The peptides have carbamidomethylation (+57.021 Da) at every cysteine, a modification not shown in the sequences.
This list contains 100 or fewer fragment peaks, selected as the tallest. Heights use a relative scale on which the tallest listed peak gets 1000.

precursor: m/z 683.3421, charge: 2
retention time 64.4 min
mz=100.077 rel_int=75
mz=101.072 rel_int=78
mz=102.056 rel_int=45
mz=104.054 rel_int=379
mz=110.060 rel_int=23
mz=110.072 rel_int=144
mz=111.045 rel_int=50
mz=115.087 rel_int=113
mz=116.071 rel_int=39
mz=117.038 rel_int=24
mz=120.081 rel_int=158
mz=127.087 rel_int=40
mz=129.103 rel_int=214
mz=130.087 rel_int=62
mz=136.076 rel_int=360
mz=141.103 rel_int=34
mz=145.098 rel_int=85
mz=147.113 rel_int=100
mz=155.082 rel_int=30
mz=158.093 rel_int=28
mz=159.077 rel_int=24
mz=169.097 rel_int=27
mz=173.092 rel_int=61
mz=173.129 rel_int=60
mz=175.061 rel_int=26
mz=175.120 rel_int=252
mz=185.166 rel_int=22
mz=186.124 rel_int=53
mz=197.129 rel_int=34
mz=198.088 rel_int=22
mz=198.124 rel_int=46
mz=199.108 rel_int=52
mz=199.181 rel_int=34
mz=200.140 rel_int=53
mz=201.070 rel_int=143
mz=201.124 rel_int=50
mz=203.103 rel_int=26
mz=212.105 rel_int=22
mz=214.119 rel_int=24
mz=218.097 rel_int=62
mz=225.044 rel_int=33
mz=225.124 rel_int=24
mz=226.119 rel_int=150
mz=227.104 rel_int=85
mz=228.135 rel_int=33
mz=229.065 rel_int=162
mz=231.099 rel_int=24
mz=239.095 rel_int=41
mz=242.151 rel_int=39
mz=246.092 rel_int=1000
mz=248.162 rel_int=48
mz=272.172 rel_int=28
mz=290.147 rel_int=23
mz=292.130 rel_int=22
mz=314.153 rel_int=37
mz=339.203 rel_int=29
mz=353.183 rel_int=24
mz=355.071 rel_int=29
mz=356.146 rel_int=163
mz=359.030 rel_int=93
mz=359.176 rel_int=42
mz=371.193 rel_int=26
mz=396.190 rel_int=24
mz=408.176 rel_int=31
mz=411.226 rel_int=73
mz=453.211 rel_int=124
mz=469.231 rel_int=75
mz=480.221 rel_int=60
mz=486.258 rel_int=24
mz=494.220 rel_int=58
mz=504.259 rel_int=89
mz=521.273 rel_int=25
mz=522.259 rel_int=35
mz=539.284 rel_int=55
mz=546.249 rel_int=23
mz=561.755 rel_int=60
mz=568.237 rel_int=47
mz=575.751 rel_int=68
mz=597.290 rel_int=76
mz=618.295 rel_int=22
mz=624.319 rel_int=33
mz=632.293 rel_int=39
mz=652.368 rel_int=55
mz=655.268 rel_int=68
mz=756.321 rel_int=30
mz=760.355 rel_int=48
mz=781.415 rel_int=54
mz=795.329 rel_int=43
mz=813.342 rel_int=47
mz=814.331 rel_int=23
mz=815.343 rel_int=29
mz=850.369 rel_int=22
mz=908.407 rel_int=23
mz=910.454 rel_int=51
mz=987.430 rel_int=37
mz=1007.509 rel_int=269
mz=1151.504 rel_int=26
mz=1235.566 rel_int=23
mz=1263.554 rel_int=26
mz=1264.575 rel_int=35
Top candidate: MNIPEELQYTK
How sure: confident
Modified residues: none
Calculated monoisotopic mass: 1364.6646 Da
Precursor error: +3.7 ppm
Matched intensity: 54%
Backbone bonds with an ion: 9 of 10
Protein's organism: Kuenenia stuttgartiensis
Labelled peaks: 101.072 = Imm-Q | 102.056 = Imm-E | 104.054 = Imm-M | 129.103 = y1-18 | 130.087 = y1-17 | 136.076 = Imm-Y | 147.113 = y1 | 199.108 = internal PE-28 | 200.140 = internal NI-28 | 218.097 = a2 | 227.104 = internal PE | 228.135 = internal NI | 229.065 = b2-17 | 242.151 = internal LQ | 246.092 = b2 | 248.162 = y2 | 292.130 = internal QY | 353.183 = internal ELQ-18 | 356.146 = internal PEE | 359.176 = b3 | 371.193 = internal ELQ | 411.226 = y3 | 469.231 = internal IPEE | 504.259 = y8^2+ | 521.273 = y4-18 | 522.259 = y4-17 | 539.284 = y4 | 597.290 = internal PEELQ | 652.368 = y5 | 760.355 = internal PEELQY | 781.415 = y6 | 910.454 = y7 | 1007.509 = y8

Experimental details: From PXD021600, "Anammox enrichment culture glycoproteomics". Species in the dataset: Candidatus Kuenenia stuttgartensis and Candidatus Brocadia sapporoensis. The sample: material: enrichment culture biomass. The protease used was trypsin. Instrument used: Q Exactive. Fragmentation used: HCD.